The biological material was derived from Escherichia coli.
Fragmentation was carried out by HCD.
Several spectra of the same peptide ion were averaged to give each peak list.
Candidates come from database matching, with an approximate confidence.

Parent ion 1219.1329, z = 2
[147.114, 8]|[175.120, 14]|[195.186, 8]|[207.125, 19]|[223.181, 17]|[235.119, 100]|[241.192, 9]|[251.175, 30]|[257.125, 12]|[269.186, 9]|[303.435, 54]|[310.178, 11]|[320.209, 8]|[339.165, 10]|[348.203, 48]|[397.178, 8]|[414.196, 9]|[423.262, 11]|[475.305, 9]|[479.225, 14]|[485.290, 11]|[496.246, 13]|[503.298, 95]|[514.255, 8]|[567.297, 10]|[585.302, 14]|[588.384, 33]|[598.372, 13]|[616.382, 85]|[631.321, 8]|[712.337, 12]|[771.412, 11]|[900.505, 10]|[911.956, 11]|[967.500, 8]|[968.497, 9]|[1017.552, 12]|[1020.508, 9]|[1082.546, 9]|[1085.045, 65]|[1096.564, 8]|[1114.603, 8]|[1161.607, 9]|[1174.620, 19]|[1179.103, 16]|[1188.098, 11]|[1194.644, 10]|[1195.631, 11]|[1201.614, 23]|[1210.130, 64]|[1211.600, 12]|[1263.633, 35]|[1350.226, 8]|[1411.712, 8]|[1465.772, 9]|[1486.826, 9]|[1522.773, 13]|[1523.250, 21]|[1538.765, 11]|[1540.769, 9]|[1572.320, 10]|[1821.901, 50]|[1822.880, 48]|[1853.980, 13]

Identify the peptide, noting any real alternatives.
{"(ac)-LLPHIPADQFPAQALAC(cam)ELYK": "secure, 99%"}

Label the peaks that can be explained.
y1 at 147.114 | internal PH-CO at 207.125 | internal PH at 235.119 | a2 at 241.192 | b2-H2O at 251.175 | b2 at 269.186 | y2 at 310.178 | internal LPH at 348.203 | y3 at 423.262 | a4 at 475.305 | b4-H2O at 485.290 | b4 at 503.298 | a5 at 588.384 | b5-H2O at 598.372 | b5 at 616.382 | internal PHIPAD at 631.321 | y5 at 712.337 | b14^2+ at 771.412 | y8 at 967.500 | y8 isotope at 968.497 | y19^2+ at 1085.045 | b10 at 1174.620 | prec-H2O^2+ at 1210.130 | y11 at 1263.633 | y13 at 1538.765 | y16 at 1821.901 | y16 isotope at 1822.880

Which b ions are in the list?
b2, b4, b5, b10 and b14.

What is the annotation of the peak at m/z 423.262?
m/z 423.262 is identified as y3, representing the last 3 residues (LYK), charge 1+.

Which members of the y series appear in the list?
y1, y2, y3, y5, y8, y11, y13, y16 and y19.

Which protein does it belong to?
Tryptophanase (tnaA, P0A853), residues 367 to 387.